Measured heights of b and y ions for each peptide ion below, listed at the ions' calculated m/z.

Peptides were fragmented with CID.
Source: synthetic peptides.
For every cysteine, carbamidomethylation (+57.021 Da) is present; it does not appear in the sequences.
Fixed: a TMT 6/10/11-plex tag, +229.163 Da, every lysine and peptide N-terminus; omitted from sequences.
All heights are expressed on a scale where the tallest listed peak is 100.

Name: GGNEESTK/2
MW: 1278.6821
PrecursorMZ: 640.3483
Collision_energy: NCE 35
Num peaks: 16
287.192 14 b1
344.213 11 b2
376.276 50 y1
411.724 1 y5^2
458.256 33 b3
477.323 22 y2
497.256 1 y7^2
564.355 100 y3
587.299 97 b4
693.398 69 y4
716.341 96 b5
803.373 31 b6
822.441 25 y5
904.421 23 b7
936.484 17 y6
993.505 35 y7

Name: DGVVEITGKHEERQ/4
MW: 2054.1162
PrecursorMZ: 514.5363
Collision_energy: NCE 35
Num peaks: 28
303.178 2 y2
345.197 2 b1
349.664 6 y5^2
352.531 1 y6^3
371.539 5 y7^3
402.219 4 b2
405.221 19 y8^3
432.220 9 y3
442.916 41 y9^3
485.930 16 y10^3
498.961 8 b10^3
501.287 42 b3
528.293 8 y6^2
541.975 9 b11^3
556.804 54 y7^2
561.263 7 y4
570.983 3 y13^3
584.989 5 b12^3
600.355 31 b4
607.328 100 y8^2
637.023 5 b13^3
663.870 49 y9^2
679.408 11 b9^2
698.322 9 y5
728.391 38 y10^2
729.398 59 b5
777.925 4 y11^2
842.482 6 b6

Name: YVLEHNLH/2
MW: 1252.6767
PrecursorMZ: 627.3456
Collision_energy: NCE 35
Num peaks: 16
269.161 5 y2
383.204 5 y3
393.234 3 b1
436.247 16 b5^2
492.302 7 b2
493.269 100 b6^2
520.263 8 y4
549.811 79 b7^2
605.386 34 b3
649.305 1 y5
734.429 18 b4
762.389 2 y6
861.458 3 y7
871.488 10 b5
985.530 12 b6
1098.615 34 b7